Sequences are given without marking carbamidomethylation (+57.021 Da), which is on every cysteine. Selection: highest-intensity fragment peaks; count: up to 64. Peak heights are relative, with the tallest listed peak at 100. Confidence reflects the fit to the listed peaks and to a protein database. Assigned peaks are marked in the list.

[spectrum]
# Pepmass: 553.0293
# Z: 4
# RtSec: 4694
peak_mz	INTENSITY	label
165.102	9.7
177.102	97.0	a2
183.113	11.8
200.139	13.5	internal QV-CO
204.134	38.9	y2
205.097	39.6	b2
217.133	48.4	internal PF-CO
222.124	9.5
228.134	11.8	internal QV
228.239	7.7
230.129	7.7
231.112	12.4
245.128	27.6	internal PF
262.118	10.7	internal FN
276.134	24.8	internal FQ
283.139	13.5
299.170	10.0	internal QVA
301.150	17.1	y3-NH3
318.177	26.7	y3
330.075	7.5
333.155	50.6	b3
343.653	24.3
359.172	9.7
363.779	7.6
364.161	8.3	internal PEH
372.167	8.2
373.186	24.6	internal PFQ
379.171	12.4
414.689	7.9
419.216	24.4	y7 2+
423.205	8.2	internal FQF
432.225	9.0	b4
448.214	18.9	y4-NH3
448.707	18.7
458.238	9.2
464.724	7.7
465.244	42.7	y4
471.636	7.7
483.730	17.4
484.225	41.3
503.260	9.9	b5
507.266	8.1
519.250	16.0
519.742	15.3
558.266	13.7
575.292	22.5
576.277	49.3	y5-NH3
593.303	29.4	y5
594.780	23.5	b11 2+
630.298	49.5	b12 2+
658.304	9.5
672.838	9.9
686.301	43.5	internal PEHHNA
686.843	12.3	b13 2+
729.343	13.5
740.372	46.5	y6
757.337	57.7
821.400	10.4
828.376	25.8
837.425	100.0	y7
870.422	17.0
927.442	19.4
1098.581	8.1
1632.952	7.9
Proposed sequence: GFQVAPEHHNAAIPFQFNGK, very high
Modifications: none | Chemical formula: C102H145N29O27 | Intensity explained: 64% | Backbone bonds with an ion: 12 of 19 | Source protein: Cytoplasmic aconitate hydratase (ACO1, A0A671UBX0) | Protein positions: 421-440 | Protein's organism: Sparus aurata | Measured neutral mass: 2208.088 Da

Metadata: The analysed material came from Sparus aurata. The sample: material: liver; trial: overcrowding; time: 54 days. The digest was prepared with trypsin. Instrument of acquisition: Q Exactive.